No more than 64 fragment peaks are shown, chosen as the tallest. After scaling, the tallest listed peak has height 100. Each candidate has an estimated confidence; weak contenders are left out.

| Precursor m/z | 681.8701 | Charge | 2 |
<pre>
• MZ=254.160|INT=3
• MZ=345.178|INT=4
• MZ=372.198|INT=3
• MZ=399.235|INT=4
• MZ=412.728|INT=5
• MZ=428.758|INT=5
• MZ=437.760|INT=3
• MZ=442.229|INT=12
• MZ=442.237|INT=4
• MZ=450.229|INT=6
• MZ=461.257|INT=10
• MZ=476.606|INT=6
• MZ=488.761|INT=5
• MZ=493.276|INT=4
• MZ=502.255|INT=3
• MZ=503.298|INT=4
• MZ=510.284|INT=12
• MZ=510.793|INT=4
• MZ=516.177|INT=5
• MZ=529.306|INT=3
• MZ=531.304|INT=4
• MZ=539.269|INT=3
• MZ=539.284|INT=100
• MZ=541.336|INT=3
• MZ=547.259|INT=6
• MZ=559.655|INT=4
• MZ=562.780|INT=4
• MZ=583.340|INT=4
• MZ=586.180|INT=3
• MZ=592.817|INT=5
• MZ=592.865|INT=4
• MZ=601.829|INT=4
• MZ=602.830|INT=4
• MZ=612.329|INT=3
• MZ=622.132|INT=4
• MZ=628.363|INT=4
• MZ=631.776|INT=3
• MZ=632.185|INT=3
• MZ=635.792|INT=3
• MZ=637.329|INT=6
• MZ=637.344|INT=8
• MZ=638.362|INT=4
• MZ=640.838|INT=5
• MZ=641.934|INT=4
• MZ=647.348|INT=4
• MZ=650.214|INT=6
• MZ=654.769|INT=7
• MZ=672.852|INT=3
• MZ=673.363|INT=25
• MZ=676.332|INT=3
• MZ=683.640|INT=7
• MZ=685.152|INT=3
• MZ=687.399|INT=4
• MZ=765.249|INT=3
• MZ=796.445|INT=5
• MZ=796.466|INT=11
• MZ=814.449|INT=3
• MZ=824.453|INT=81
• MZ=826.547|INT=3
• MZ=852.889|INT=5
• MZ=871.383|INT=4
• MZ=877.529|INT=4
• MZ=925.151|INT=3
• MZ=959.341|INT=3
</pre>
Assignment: RPAPPPAHPPPSAA
P(correct): 98%
PTMs: none | Chemical formula: C62H95N19O16 | Precursor error: +3.8 ppm | Intensity explained: 53% | Backbone bonds with an ion: 7 of 13 | Protein match: Coiled-coil-helix-coiled-coil-helix domain containing 10 (Chchd10, Q7TNL9) | Species: Mus musculus
Identified fragments: 345.18 is y4, 442.23 is y5, 539.28 is y6, 254.16 is b2, 687.40 is b7, 824.45 is b8, 412.73 is b8++, 461.26 is b9++, 601.83 is b12++, 637.34 is b13++, 592.82 is b12-H2O++, 673.36 is precursor-NH3++

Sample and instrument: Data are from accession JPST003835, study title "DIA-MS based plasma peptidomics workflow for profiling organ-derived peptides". The sample originates from Mus musculus. Recorded for this sample: material: liver; extract: endogenous peptide extract. Take into account that no protease digestion was applied to these peptides. What were the spectra measured on? timsTOF HT.